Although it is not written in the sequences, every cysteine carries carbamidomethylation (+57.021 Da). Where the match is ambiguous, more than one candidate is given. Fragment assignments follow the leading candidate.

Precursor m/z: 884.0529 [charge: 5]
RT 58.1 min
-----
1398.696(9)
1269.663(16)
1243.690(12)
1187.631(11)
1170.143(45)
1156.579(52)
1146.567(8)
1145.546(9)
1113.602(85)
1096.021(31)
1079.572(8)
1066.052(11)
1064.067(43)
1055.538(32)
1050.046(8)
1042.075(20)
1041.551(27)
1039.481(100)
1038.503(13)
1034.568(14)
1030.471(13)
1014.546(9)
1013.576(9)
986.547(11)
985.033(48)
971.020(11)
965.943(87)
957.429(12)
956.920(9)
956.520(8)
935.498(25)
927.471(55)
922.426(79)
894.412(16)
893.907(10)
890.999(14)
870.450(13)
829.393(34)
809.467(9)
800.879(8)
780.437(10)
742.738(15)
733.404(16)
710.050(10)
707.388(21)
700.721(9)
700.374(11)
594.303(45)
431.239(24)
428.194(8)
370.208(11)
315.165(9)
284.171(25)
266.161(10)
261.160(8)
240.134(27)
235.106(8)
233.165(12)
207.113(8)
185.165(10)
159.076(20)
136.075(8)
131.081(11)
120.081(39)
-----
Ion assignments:
1039.481  y18(2+)
965.943  y17(2+)
1113.602  b20(2+)
922.426  y16(2+)
927.471  y7
1156.579  y9
1170.143  b21(2+)
594.303  y4
1064.067  b19(2+)
120.081  F immonium
829.393  y14(2+)
1055.538  y8
1096.021  y19(2+)
240.134  b3-H2O
284.171  y2
431.239  y3
707.388  y5
159.076  b2
1269.663  y10
733.404  b13-NH3(2+)
894.412  y15(2+) 13C
742.738  b20(3+)
1038.503  y8-NH3
1030.471  y18-H2O(2+)
870.450  y6
233.165  internal IF-CO
1243.690  b22(2+)
957.429  y17-NH3(2+)
131.081  a2
971.020  b17(2+)
266.161  y2-H2O
893.907  y15(2+)
780.437  b21(3+)
1145.546  y20(2+)
1398.696  y11
315.165  b4
1014.546  b18(2+)
207.113  internal FS-CO
428.194  b5-H2O
800.879  y13(2+)
235.106  internal FS
261.160  internal IF
136.075  Y immonium
Best hit: ASVGMYLISKYIRKNTDSVVIFSGEGSDELTQGYIYFHK
Match confidence: almost certain, 99%
Other possibilities: none close
Modified residues: none
Chemical formula: C201H307N49O61S
Precursor error: +3.0 ppm
Bonds covered: 22 of 38
Taxon: Homo sapiens
Neutral mass: 4415.228 Da
Residues whose order the peaks leave open: A1-S2, V3-G4, M5-D17, S27-D28, H38-K39

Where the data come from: The sample under study is from Homo sapiens. Digestion was done with trypsin. Peptide fragmentation: HCD.